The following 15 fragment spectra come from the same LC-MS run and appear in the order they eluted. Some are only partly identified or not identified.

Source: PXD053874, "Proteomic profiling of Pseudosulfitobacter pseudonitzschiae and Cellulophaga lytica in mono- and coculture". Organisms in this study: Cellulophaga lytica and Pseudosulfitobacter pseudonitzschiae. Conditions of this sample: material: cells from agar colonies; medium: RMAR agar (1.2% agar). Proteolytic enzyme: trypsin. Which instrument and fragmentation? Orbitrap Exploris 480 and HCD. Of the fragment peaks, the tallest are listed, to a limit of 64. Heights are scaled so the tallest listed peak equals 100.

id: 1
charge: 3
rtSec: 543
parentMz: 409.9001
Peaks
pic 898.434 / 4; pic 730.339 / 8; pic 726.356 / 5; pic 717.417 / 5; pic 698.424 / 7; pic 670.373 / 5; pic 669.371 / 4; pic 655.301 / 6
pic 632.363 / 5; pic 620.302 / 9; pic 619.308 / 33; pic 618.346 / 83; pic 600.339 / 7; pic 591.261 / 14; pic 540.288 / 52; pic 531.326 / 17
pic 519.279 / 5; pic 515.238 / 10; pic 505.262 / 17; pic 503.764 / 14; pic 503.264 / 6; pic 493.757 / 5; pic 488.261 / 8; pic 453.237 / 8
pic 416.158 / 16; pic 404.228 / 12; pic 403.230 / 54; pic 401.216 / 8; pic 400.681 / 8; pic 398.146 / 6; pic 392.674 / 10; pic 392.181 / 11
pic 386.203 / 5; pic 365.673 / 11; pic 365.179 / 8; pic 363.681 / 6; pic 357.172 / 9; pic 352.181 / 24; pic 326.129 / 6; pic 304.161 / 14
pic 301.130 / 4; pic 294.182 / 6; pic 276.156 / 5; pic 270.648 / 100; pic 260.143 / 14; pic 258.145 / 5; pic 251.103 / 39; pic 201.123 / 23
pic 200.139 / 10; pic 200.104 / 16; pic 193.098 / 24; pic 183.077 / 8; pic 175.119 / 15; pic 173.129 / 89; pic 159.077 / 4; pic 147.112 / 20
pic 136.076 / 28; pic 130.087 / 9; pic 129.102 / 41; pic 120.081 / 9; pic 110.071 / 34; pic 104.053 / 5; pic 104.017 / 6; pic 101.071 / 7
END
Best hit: KIFIHQANEK
Confidence: 0.70
Annotation: imm(Q) at 101.071, imm(H) at 110.071, imm(F) at 120.081, y1-H2O at 129.102, y1-NH3 at 130.087, y1 at 147.112, y2-H2O at 258.145, y2 at 276.156, y6²⁺ at 363.681, parent-NH3³⁺ at 404.228, y8²⁺ at 493.757, y6 at 726.356

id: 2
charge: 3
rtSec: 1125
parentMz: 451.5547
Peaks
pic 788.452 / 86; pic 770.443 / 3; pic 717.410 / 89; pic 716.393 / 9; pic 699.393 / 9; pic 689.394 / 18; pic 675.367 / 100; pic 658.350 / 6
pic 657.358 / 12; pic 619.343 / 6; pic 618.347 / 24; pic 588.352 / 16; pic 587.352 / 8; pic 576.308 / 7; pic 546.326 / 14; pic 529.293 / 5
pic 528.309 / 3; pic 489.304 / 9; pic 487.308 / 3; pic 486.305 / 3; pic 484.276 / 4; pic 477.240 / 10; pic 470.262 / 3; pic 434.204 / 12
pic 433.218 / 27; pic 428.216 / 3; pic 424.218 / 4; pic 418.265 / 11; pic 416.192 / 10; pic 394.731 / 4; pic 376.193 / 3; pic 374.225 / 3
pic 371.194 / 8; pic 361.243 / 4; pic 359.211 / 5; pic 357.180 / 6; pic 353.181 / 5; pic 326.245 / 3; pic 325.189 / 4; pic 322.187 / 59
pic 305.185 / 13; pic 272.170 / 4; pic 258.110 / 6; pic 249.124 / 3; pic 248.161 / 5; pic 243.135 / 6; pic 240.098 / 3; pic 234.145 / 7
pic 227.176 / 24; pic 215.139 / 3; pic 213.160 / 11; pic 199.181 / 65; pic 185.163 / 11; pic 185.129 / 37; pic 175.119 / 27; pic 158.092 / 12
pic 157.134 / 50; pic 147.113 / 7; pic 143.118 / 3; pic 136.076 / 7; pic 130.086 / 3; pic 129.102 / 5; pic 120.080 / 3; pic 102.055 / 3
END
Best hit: no peptide assigned
Several fragments fit a peptide of similar m/z: LLEQIASK (2+, m/z 451.27): y1 at 147.113, b2 at 227.176, y2 at 234.145, y4 at 418.265, b4 at 484.276, y5 at 546.326, y6 at 675.367, y7 at 788.452

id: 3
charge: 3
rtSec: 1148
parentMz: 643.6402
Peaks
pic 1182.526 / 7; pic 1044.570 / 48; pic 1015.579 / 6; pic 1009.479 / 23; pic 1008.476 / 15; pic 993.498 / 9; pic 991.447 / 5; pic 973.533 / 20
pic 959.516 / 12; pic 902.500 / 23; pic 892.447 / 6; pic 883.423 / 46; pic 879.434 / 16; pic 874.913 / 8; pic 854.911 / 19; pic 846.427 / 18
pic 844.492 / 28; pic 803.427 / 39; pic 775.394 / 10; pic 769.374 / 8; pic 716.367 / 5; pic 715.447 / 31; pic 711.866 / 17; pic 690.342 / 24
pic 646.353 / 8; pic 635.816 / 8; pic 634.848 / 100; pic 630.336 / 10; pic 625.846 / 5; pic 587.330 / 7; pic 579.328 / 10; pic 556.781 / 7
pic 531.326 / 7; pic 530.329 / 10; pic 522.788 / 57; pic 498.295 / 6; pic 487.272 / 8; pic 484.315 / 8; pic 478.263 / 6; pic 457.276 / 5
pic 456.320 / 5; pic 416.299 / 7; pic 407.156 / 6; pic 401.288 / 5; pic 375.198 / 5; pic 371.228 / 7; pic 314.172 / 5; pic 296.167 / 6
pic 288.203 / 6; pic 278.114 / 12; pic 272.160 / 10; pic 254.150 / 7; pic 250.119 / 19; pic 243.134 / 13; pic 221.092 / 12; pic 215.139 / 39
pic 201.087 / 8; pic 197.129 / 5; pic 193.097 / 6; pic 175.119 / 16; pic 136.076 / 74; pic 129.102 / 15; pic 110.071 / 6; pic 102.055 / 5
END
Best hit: no peptide assigned
Several fragments fit a peptide of similar m/z: EIAEEGKEILR (2+, m/z 643.85): y1 at 175.119, b2 at 243.134, y2 at 288.203, b3 at 314.172, y3 at 401.288, y4 at 530.329, y6 at 715.447, y7 at 844.492, y8 at 973.533, y9 at 1044.570

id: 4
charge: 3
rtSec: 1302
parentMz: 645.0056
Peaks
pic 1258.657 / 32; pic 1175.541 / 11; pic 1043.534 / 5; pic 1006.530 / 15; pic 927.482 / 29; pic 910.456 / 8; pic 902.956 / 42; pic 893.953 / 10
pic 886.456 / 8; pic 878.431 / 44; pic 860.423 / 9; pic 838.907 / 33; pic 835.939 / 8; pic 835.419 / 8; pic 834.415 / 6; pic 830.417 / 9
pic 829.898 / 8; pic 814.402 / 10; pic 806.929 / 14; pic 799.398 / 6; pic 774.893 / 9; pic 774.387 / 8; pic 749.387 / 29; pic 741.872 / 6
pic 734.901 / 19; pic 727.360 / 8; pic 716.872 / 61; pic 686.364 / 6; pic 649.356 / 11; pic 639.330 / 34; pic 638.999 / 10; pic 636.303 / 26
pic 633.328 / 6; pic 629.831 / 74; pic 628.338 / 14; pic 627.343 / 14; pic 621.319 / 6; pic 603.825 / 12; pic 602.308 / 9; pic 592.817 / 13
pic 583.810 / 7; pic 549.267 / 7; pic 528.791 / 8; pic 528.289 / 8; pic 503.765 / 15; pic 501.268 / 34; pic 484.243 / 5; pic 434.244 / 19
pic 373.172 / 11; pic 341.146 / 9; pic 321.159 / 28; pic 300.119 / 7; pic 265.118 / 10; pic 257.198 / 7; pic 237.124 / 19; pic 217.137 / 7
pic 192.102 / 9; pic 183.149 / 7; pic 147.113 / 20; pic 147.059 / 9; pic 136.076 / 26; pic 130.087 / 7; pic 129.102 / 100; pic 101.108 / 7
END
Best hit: no confident match

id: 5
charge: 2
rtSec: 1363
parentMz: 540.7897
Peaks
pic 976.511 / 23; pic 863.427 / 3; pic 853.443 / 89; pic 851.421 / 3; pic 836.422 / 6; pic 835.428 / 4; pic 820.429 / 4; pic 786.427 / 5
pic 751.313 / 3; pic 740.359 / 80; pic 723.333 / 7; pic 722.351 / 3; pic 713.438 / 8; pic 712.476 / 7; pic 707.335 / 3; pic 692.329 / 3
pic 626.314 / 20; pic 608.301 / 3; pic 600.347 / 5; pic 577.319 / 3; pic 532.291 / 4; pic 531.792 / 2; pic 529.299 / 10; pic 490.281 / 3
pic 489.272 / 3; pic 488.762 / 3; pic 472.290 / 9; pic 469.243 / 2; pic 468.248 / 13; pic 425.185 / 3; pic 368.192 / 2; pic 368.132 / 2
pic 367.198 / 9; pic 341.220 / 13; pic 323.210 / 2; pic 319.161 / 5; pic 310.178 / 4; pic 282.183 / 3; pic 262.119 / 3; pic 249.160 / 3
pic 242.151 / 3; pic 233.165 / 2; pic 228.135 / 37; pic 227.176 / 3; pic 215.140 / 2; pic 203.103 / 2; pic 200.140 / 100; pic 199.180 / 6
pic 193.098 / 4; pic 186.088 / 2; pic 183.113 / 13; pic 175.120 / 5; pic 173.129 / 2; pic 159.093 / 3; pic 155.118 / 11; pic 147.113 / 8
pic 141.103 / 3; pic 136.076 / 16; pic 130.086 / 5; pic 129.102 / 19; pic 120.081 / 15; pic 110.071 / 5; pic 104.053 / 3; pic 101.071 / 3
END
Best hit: no reliable match

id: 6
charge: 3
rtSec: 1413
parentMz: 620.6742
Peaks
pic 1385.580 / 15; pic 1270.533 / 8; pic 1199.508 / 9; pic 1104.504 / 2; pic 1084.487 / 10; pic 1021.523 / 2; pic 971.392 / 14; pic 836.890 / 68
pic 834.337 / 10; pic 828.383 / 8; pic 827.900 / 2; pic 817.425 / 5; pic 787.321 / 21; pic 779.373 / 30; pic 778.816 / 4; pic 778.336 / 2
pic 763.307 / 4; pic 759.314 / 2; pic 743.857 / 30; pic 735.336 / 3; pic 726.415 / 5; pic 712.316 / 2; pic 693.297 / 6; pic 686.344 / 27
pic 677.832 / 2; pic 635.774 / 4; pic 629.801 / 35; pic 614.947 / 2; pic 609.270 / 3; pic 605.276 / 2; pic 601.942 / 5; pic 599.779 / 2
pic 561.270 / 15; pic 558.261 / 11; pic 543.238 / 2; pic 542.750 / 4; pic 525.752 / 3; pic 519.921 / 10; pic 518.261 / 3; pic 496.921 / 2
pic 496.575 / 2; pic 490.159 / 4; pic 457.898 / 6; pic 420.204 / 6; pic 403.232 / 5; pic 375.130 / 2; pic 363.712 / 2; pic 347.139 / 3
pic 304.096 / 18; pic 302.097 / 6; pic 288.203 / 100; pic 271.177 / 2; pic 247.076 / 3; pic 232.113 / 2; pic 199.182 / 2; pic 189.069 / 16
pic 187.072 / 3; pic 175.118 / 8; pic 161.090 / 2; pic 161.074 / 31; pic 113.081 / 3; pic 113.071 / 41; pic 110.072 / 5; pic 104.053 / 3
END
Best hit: not identified

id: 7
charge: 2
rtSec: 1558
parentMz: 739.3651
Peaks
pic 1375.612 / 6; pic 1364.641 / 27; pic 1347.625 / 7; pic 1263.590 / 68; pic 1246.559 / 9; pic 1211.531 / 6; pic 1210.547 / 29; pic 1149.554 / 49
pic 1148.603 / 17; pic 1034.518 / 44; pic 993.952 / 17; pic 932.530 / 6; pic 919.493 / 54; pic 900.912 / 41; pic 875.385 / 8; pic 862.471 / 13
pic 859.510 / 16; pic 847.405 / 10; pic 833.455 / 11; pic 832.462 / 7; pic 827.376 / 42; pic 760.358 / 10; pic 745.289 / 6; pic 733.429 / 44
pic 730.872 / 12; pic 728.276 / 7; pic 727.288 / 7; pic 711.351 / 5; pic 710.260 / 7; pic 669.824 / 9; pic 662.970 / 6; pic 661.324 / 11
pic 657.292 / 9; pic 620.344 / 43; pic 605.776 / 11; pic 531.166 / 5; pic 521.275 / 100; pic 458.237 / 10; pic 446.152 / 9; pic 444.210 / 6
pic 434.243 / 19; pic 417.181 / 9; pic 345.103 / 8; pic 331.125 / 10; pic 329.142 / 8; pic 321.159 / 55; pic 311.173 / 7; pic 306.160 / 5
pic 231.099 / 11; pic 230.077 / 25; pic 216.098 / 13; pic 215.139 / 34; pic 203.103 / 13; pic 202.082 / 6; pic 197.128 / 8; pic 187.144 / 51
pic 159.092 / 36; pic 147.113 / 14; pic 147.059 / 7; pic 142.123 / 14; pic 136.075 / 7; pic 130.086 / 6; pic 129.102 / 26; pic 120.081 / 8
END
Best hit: unassigned

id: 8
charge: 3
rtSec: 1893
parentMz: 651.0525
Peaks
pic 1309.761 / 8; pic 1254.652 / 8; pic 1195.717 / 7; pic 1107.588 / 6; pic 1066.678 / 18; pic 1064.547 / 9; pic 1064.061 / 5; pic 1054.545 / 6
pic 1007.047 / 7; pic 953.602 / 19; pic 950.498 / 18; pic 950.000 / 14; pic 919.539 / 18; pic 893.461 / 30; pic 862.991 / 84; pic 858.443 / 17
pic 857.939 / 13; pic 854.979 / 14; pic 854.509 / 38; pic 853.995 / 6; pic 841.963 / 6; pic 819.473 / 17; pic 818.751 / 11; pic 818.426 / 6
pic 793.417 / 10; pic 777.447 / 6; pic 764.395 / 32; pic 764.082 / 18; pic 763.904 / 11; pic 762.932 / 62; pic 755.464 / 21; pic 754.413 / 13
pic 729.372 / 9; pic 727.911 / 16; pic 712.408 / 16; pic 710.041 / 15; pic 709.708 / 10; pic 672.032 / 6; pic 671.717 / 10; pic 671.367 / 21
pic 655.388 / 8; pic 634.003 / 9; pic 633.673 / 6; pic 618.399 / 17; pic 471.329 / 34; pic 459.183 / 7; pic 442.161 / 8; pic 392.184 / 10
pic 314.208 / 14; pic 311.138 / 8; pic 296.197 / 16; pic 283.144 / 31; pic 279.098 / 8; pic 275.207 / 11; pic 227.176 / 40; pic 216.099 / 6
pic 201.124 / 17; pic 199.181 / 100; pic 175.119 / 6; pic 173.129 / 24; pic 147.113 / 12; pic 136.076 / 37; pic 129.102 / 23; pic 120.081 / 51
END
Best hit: no confident match

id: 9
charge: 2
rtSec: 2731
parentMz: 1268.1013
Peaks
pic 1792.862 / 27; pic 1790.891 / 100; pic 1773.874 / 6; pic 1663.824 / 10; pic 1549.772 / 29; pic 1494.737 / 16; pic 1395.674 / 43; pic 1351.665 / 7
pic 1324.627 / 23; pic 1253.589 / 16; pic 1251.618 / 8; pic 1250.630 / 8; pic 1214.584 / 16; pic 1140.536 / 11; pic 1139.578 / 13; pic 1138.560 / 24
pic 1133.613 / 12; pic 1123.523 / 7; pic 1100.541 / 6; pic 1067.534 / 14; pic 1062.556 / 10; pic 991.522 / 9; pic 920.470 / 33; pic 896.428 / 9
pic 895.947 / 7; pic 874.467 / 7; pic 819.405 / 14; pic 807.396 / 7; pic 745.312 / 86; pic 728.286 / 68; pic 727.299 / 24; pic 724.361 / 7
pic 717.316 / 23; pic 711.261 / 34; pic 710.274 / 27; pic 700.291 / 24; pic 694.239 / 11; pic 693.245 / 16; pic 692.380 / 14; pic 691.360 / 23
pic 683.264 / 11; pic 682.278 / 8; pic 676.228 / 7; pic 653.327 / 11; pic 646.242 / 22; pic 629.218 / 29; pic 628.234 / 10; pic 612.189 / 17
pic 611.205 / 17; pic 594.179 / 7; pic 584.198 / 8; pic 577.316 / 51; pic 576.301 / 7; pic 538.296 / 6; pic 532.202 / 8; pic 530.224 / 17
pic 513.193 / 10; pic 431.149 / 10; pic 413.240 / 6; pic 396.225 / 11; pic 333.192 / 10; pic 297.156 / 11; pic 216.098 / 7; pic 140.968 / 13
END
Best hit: unassigned

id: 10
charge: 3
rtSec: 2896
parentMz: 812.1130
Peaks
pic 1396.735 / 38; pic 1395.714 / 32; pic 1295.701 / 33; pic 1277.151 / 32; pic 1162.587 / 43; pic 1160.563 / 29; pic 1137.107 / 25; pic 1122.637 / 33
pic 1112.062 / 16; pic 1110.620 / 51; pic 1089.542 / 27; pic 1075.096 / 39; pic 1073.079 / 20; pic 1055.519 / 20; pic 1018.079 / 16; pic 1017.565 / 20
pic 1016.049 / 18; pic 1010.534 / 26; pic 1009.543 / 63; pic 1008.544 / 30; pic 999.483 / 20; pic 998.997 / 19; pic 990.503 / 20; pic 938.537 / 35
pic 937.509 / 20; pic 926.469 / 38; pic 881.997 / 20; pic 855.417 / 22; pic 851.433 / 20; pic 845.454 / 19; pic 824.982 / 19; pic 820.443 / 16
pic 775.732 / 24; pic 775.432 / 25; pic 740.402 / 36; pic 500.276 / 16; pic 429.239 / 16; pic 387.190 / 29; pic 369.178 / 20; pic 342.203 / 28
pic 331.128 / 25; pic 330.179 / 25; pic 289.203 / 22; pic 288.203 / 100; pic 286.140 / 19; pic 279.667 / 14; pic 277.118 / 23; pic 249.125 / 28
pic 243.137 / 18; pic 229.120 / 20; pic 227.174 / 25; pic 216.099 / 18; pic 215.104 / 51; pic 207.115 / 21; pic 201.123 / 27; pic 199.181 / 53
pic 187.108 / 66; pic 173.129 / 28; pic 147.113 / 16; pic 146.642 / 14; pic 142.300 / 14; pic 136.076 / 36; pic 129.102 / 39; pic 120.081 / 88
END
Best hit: DVADGTLNVSSLEKGIYVLELAK
Confidence: 0.90
Error: +6.9 ppm
Share of listed intensity explained: 28%
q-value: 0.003
Protein match: Beta-agarase (Celly_2860, F0RBM7)
Protein positions: 439-461
Protein's organism: Cellulophaga lytica
Annotation: y1-H2O at 129.102, imm(Y) at 136.076, y1 at 147.113, a2 at 187.108, y2-NH3 at 201.123, b2 at 215.104, b3 at 286.140, int VLE at 342.203, int DGTL at 387.190, y14²⁺ at 775.432, y15²⁺ at 824.982, y16²⁺ at 881.997, y17²⁺ at 938.537, y19²⁺ at 1017.565, y20²⁺ at 1075.096, y21²⁺ at 1110.620

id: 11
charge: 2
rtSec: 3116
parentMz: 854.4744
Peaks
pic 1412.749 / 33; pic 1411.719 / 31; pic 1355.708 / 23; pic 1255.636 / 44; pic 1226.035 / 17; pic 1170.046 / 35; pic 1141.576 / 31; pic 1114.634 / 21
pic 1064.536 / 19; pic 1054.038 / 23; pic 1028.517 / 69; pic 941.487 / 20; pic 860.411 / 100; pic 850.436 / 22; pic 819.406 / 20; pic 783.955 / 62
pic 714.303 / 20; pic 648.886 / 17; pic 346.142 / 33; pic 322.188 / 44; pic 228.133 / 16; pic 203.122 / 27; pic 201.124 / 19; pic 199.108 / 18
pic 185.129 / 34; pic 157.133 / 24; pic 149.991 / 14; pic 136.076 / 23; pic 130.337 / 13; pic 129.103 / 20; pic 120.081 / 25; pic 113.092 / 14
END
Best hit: unassigned

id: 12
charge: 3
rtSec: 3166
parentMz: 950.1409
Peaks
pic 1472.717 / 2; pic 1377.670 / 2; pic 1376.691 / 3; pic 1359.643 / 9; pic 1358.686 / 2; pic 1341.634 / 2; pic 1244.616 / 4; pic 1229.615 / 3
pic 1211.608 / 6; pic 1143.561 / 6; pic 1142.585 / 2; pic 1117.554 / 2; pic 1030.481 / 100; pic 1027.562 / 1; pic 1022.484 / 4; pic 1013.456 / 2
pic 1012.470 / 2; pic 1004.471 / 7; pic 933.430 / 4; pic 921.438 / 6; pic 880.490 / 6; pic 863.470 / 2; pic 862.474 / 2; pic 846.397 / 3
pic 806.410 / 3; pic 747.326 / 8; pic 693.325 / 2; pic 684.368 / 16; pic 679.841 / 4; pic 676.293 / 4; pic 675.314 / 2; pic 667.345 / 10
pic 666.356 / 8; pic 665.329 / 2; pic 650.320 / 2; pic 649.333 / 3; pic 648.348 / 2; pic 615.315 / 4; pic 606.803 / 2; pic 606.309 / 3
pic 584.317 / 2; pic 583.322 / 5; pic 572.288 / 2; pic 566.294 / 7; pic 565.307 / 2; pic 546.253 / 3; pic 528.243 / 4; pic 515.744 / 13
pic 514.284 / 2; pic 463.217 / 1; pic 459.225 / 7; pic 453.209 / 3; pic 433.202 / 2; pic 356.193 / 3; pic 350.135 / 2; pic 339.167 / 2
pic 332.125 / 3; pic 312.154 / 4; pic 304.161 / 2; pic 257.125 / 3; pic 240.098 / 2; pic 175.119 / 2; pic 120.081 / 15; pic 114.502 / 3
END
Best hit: unassigned

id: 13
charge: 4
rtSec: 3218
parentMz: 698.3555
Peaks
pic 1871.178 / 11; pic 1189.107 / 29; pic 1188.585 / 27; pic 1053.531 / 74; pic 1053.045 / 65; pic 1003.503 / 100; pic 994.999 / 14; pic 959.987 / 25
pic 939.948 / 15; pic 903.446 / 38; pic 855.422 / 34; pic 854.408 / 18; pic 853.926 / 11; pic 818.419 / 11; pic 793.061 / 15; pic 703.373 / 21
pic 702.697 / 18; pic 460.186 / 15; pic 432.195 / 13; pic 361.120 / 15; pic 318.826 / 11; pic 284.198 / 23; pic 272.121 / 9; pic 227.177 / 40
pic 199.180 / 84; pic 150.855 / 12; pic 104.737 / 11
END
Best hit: ILGMGDVVSLVERAQEQFDEAEARK
Confidence: 0.90
Error: -3.2 ppm
Share of listed intensity explained: 64%
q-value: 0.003
Protein match: Signal recognition particle protein (ffh, F0RF31)
Protein positions: 293-317
Protein's organism: Cellulophaga lytica
Annotation: a2 at 199.180, b2 at 227.177, b3 at 284.198, int GMGD at 361.120, y6 at 703.373, y23³⁺ at 855.422, y15²⁺ at 903.446, y16²⁺ at 959.987, y17-NH3²⁺ at 994.999, y17²⁺ at 1003.503, y18²⁺ at 1053.045, y21²⁺ at 1188.585

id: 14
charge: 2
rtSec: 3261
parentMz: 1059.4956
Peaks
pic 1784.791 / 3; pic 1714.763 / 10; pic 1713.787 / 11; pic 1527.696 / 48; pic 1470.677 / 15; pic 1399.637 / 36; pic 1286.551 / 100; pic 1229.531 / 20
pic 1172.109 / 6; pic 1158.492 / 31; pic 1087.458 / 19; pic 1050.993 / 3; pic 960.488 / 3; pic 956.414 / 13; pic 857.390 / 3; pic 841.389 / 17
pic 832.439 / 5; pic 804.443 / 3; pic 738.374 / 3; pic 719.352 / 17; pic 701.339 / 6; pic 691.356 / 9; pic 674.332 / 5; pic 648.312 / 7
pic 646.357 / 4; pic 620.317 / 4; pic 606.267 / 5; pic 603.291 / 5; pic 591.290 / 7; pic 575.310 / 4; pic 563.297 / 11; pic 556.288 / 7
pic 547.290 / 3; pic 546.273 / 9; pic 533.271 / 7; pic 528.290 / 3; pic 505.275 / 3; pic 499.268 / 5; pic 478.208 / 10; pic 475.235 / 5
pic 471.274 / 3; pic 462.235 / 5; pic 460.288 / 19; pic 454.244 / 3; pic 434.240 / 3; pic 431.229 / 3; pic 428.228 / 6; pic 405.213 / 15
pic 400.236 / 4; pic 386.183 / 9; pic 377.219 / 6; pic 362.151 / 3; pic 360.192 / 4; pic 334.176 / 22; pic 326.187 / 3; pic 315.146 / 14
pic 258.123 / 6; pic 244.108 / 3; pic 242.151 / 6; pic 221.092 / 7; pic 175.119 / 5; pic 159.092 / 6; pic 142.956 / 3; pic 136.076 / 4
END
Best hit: unknown

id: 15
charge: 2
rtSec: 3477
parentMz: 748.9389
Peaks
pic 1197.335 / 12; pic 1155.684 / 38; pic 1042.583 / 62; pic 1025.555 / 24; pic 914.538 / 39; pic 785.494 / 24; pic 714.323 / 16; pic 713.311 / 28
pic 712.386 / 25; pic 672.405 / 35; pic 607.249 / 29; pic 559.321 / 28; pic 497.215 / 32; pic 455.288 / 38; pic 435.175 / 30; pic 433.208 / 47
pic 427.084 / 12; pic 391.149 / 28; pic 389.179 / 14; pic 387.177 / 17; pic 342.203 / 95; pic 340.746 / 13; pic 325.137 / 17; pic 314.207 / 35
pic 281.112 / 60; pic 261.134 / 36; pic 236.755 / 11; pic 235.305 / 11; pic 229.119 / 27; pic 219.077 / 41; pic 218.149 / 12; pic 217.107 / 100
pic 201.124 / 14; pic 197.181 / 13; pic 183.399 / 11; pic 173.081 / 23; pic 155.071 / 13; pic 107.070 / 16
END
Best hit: no peptide assigned